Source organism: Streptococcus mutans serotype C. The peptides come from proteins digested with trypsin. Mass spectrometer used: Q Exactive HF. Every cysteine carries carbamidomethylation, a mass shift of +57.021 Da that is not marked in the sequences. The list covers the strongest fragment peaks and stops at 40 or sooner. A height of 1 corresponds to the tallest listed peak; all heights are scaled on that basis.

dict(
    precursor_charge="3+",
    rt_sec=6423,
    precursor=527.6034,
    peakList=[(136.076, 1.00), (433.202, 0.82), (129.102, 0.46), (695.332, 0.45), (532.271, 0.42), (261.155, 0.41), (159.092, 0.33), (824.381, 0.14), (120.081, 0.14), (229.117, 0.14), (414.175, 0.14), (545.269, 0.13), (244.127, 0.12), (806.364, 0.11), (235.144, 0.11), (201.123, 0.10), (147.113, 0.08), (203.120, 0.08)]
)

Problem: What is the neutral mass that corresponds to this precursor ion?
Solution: Take the m/z, subtract 1.00728, multiply what remains by 3, and you get 1579.788 Da.

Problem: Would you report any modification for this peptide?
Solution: No, none to report.

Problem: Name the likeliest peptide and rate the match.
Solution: LSWSALVEYVGDNK
Confidence: secure, 99%

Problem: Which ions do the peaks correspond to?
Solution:
immonium Y	136.076
y4+	433.202
y1-H2O+	129.102
y6+	695.332
y5+	532.271
y2+	261.155
immonium W	159.092
y7+	824.381
internal VE	229.117
b5+	545.269
y2-NH3+	244.127
y7-H2O+	806.364
b2+	201.123
y1+	147.113